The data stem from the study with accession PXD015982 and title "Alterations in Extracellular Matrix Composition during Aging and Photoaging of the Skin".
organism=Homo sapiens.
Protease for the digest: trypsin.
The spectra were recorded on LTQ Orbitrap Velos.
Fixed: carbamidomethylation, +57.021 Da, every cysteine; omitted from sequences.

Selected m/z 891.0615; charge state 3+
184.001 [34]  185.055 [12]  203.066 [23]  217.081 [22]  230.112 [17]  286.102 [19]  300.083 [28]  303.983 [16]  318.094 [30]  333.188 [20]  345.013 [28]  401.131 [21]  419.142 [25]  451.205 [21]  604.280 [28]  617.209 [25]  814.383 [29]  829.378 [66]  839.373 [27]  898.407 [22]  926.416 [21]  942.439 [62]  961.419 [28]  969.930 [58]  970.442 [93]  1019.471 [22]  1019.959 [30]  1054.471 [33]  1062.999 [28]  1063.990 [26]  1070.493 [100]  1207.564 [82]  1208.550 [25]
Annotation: y9 (1070.493), y10 (1207.564), y15++ (829.378), y8 (942.439), y18++ (969.930), y20-NH3++ (1054.471), b3 (318.094), y7 (814.383), b3-H2O (300.083), y18-NH3++ (961.419), y10++ (604.280), y20++ (1062.999), b4 (419.142), b6-NH3 (617.209), b2 (203.066), int. DT (217.081), y19++ (1019.471), y17++ (926.416), b4-H2O (401.131), y3 (333.188), int. TQ (230.112), b2-H2O (185.055)
Proposed sequence: DSDTQSVSGHGQAGHHQQSHQESAR (confidence 0.99)
Modifications: none | Calculated mass: 2670.1515 Da | Error: +4.2 ppm | Share of listed intensity explained: 70% | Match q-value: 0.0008 | Protein's organism: Homo sapiens | Neutral mass: 2670.163 Da | Termini: one end was not made by the enzyme | Order not shown by the fragments: D1-S2, G9-H10, G11-H15, S19-E22, S23-R25